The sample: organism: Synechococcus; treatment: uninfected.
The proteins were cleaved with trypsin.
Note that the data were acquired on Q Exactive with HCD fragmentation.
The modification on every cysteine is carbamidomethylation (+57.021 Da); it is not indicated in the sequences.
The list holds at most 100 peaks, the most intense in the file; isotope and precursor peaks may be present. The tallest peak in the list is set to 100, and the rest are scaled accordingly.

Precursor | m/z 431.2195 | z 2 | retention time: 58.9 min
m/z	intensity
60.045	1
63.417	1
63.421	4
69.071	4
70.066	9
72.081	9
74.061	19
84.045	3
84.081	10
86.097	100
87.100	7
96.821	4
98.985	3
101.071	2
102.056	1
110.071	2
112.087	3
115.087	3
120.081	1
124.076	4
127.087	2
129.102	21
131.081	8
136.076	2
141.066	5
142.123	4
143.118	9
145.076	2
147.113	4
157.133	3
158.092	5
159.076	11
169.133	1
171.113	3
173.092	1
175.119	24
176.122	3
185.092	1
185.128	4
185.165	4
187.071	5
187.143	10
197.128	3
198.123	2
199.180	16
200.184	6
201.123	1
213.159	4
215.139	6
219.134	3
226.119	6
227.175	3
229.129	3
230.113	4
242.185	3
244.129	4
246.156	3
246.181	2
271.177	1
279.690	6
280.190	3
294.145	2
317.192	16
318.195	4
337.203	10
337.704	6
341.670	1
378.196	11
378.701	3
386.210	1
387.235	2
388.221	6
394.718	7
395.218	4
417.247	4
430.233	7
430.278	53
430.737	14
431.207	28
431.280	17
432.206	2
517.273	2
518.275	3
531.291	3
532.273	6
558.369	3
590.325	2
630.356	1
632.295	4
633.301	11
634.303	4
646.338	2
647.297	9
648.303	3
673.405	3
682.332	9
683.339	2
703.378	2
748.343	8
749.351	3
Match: ITDDLER
Est. probability: 0.98
Elemental formula: C35H60N10O15
Calculated mass: 860.4240 Da
Precursor error: +0.6 ppm
Cleavages seen: 5 of 6
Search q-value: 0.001
Fragment ions: 86.097 [imm(L/I)]; 175.119 [y1]; 74.061 [imm(T)]; 187.143 [a2]; 647.297 [y5]; 748.343 [y6]; 87.100 [imm(L/I)+i]; 215.139 [b2]; 532.273 [y4]; 158.092 [y1-NH3]; 417.247 [y3]; 84.045 [imm(E-H2O)]; 749.351 [y6+i]; 112.087 [imm(R-NH3)]; 648.303 [y5+i]; 197.128 [b2-H2O]; 176.122 [y1+i]; 102.056 [imm(E)]